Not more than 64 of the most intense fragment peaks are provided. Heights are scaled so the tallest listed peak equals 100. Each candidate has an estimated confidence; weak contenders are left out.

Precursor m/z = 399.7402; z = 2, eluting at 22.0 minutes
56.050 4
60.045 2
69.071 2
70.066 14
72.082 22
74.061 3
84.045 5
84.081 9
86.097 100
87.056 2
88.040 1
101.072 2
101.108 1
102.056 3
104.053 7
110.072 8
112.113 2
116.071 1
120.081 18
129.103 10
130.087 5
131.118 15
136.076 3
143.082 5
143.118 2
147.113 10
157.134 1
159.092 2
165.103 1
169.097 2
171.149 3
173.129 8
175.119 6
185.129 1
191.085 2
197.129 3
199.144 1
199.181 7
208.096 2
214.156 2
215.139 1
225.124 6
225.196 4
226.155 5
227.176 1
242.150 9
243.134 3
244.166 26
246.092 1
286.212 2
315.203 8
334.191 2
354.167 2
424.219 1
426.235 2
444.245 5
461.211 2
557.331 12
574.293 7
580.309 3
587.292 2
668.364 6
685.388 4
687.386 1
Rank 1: LQIEAPK, 99%
PTMs: none; Elemental formula: C36H63N9O11; Theoretical neutral mass: 797.4647 Da; Intensity explained: 61%; Bond coverage: 6 of 6; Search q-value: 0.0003
Labelled peaks:
imm(L/I) 86.097
y2 244.166
imm(P) 70.066
y5 557.331
y1 147.113
y1-H2O 129.103
b2 242.150
imm(K-NH3) 84.081
y3 315.203
b2-NH3 225.124
y6-NH3 668.364
imm(E-H2O) 84.045
y1-NH3 130.087
y2-H2O 226.155
y4 444.245
y6 685.388
imm(E) 102.056
int IE 243.134
imm(Q) 101.072
y6-H2O^2+ 334.191
a2 214.156
y4-H2O 426.235
int AP 169.097
int IE-CO 215.139
imm(K) 101.108

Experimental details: Digested with trypsin. MS/MS fragmentation: HCD.